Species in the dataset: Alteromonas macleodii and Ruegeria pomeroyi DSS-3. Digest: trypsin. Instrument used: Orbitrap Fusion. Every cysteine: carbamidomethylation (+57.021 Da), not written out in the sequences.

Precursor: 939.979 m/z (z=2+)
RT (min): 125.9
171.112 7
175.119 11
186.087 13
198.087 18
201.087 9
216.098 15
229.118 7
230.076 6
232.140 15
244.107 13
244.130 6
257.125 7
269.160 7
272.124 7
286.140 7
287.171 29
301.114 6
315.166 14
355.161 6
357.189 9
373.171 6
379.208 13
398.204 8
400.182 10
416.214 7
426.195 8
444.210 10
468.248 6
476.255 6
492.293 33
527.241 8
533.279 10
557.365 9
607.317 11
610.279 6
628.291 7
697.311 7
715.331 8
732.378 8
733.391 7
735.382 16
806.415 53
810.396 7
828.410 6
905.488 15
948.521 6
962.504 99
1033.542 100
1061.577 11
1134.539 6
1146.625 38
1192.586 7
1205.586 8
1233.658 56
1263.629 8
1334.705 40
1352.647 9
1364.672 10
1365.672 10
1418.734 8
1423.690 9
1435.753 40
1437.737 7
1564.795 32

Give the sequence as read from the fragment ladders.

The precursor at m/z 939.979, charge 2+, has a neutral mass of 1877.943 Da.

y-ion series, C-terminus onward, starting at 19.018 (water plus a proton):
y1 175.119: +156.101 = R
y2 232.140: +57.021 = G
y3 379.208: +147.068 = F
y4 492.293: +113.085 = L/I
y5 607.317: +115.024 = D
y6 735.382: +128.065 = Q
y7 806.415: +71.033 = A
y8 905.488: +99.073 = V
y9 962.504: +57.016 = G
y10 1033.542: +71.038 = A
y11 1146.625: +113.083 = L/I
y12 1233.658: +87.033 = S
y13 1334.705: +101.047 = T
y14 1435.753: +101.048 = T
y15 1564.795: +129.042 = E
Gap between the last y ion and the whole peptide (MH+): 314.16 = a gap that fits K + W, or Q + W (order open)

b series, read from the N-terminus, beginning at a proton (1.007):
b? 216.098: +215.091 = a gap that fits N + T, or Q + S (order open)
b? 315.166: +99.068 = V
b? 444.210: +129.044 = E

These steps get as far as [215.091]VETTSLAGVAQDLFGR, leaving the gaps open. L stands for leucine or isoleucine, which have the same mass.

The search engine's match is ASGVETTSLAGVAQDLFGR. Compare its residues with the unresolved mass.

215.091 = ASG (calculated 215.091)
The whole peptide comes to 1877.948 Da, against 1877.943 measured.

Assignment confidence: confident
Labelled peaks: y1 at 175.119, y2 at 232.140, y3 at 379.208, y4 at 492.293, y5 at 607.317, y6 at 735.382, y7 at 806.415, y8 at 905.488, y9 at 962.504, y10 at 1033.542, y11 at 1146.625, y12 at 1233.658, y13 at 1334.705, y14 at 1435.753, y15 at 1564.795, b3 at 216.098, b4 at 315.166, b5 at 444.210, y14-NH3 at 1418.734, b3-H2O at 198.087, b5-H2O at 426.195, b6-H2O at 527.241, b7-H2O at 628.291, b8-H2O at 715.331, b9-H2O at 828.410, a4 at 287.171, a5 at 416.214, internal VA at 171.112, internal VE at 229.118, internal SGV at 244.130, internal GVE at 286.140, internal SGVE at 373.171